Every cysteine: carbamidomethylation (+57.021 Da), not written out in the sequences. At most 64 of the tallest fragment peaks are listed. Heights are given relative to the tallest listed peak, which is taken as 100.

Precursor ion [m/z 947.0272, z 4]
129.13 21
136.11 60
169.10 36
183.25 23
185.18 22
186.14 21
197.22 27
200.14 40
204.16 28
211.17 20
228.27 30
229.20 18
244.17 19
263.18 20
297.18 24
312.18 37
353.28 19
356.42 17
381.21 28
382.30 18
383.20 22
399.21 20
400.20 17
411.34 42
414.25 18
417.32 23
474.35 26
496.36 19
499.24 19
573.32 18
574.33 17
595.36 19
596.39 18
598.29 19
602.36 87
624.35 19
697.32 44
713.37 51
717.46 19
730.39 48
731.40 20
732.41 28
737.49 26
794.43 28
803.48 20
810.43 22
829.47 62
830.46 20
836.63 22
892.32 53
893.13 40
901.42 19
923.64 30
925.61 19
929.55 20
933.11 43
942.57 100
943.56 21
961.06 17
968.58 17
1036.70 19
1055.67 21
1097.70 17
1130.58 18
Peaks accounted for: {"y2": 204.16, "y4": 417.32, "y5": 474.35, "y7": 602.36, "y8": 730.39, "y9": 829.47, "y10": 942.57, "y11": 1055.67, "y19++": 933.11, "y20++": 968.58, "b4": 414.25, "b6": 624.35, "b7": 737.49, "b8": 836.63, "b9": 923.64, "b14++": 717.46, "b16++": 803.48, "b19++": 961.06, "y1-H2O": 129.13, "y8-NH3": 713.37, "b2-NH3": 169.10, "b18++ or y10-NH3": 925.61, "y8 M+1": 731.40, "y9 M+1": 830.46, "y10 M+1": 943.56}
Best hit: GKIDPILVSDPAQVATMLAPVLTGNDLILVQGAGNVGK (confidence 90%)
Modified residues: none
Monoisotopic mass: 3784.0808 Da
Precursor mass error: -0.3 ppm
Explained intensity: 45%
Backbone bonds with an ion: 17 of 37
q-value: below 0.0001
Precursor neutral mass: 3784.080 Da
Residues the ladder does not order: G1-D4, P5-I6, D10-V14, A15-T16, M17-L18, P20-L27, G32-A33, N35-V36, G37-K38

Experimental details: Species sampled: Salmonella phage SPN3US. The sample: material: cells; medium: M9CA medium with glucose. Peptides were generated by digestion with trypsin. Measurements were performed with Orbitrap Fusion Lumos as the instrument. The fragment scans are low resolution (about ±0.5 m/z).